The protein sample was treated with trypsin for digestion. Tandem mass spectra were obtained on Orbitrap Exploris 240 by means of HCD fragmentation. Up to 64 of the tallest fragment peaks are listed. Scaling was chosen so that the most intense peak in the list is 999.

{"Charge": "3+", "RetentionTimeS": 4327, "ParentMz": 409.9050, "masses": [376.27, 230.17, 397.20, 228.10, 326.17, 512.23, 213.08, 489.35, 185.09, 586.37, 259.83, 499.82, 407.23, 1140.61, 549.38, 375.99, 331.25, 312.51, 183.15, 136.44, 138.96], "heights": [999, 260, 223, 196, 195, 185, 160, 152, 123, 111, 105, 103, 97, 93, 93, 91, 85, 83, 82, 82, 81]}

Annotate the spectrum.
376.27 = y1 +K[TMT6plex], 489.35 = y2 +I, 213.08 = b2 +DP, 326.17 = b3 +L, 397.20 = b4 +A, 512.23 = b5 +D, 586.37 = y3-NH3, 185.09 = a2, 230.17 = whole tag

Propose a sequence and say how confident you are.
DPLADLNIK[TMT6plex], probability 99%

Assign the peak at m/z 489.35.
The signal at m/z 489.35 corresponds to y2, namely the last 2 residues (IK), charge 1+.

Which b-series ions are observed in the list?
b2, b3, b4 and b5.

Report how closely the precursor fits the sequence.
The m/z calculates to 409.9097, so the error is -11.5 ppm.